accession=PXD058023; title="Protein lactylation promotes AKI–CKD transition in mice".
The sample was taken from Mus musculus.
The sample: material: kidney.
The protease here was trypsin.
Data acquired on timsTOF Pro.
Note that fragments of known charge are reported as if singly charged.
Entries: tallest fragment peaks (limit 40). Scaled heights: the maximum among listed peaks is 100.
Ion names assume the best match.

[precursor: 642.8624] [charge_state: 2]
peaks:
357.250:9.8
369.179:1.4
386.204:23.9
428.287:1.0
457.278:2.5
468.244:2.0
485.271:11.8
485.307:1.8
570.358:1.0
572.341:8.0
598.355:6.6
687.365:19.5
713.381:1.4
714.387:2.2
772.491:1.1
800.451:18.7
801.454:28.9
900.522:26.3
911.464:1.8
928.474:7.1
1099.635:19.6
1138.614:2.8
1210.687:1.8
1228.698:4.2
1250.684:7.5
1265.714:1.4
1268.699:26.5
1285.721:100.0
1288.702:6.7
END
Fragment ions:
y3	357.25
b3-NH3	369.18
b3	386.20
y4	428.29
a4	457.28
b4-NH3	468.24
b4	485.27
y5	485.31
a5	570.36
y6	572.34
b5	598.36
y7	687.37
b6	713.38
y8	800.45
b9	928.47
y10	1099.64
b11	1138.61
Top candidate: GQK(lac)VLDSGAPIK (strong)
PTMs: lactylation on K3 | Explained intensity: 40% | Bond coverage: 9 of 11 | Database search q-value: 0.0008 | Taxon: Mus musculus | Observed mass: 1283.710 Da